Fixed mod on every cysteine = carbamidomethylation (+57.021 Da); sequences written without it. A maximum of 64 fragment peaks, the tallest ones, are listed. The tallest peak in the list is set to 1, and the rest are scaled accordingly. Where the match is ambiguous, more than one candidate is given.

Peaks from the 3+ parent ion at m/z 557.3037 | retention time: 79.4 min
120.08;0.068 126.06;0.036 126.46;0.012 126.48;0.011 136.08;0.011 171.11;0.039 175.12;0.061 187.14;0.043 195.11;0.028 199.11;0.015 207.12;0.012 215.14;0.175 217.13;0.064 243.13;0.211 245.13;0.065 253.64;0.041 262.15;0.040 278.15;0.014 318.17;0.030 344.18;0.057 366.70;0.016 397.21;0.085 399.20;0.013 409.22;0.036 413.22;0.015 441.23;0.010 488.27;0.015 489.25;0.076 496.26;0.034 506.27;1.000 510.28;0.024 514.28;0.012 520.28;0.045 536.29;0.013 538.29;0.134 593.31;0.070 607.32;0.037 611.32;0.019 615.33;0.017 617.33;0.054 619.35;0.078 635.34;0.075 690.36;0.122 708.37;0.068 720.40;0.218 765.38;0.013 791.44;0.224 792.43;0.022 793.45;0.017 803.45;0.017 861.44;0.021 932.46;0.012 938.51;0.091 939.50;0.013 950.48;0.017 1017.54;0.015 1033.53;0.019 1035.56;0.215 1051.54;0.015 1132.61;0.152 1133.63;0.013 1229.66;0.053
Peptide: LETPPPPFATIPFSR
ID confidence: 0.99
Chemical formula: C80H120N18O21 | Precursor mass error: +1.0 ppm | Share of listed intensity explained: 82% | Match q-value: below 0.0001 | Protein: Kinesin light chain (SMACR_06355, A0A8S8ZHW1) | Measured neutral mass: 1668.889 Da
Fragment annotation:
120.08;0.068 [immonium F] 126.06;0.036 [n/a] 126.46;0.012 [n/a] 126.48;0.011 [n/a] 136.08;0.011 [n/a] 171.11;0.039 [internal TP-CO] 175.12;0.061 [y1] 187.14;0.043 [n/a] 195.11;0.028 [internal PP] 199.11;0.015 [internal TP] 207.12;0.012 [n/a] 215.14;0.175 [a2] 217.13;0.064 [n/a] 243.13;0.211 [b2] 245.13;0.065 [y2-NH3] 253.64;0.041 [y4++] 262.15;0.040 [y2] 278.15;0.014 [n/a] 318.17;0.030 [n/a] 344.18;0.057 [b3] 366.70;0.016 [n/a] 397.21;0.085 [n/a] 399.20;0.013 [n/a] 409.22;0.036 [y3] 413.22;0.015 [internal PPFA] 441.23;0.010 [b4] 488.27;0.015 [y4-H2O] 489.25;0.076 [y4-NH3] 496.26;0.034 [n/a] 506.27;1.000 [y4] 510.28;0.024 [n/a] 514.28;0.012 [n/a] 520.28;0.045 [b5-H2O] 536.29;0.013 [internal PPPPF] 538.29;0.134 [b5] 593.31;0.070 [n/a] 607.32;0.037 [internal PPPPFA] 611.32;0.019 [internal PPPFAT] 615.33;0.017 [y11++] 617.33;0.054 [b6-H2O] 619.35;0.078 [y5] 635.34;0.075 [b6] 690.36;0.122 [n/a] 708.37;0.068 [n/a] 720.40;0.218 [y6] 765.38;0.013 [n/a] 791.44;0.224 [y7] 792.43;0.022 [n/a] 793.45;0.017 [n/a] 803.45;0.017 [n/a] 861.44;0.021 [b8-H2O] 932.46;0.012 [n/a] 938.51;0.091 [y8] 939.50;0.013 [n/a] 950.48;0.017 [b9] 1017.54;0.015 [y9-H2O] 1033.53;0.019 [b10-H2O] 1035.56;0.215 [y9] 1051.54;0.015 [b10] 1132.61;0.152 [y10] 1133.63;0.013 [n/a] 1229.66;0.053 [y11]

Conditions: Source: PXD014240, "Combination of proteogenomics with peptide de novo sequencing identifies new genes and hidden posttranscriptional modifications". The analysed material came from Sordaria macrospora. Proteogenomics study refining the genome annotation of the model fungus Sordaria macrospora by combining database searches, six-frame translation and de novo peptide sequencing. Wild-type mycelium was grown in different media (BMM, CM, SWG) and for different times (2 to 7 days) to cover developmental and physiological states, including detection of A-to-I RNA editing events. The sample: strain: R19027 (wild type); genotype: wild type; genome: PRJNA391581; material: mycelium; time: 7 days; medium: BMM liquid medium; method: trypsin digestion, pH 8. The proteins underwent trypsin digestion.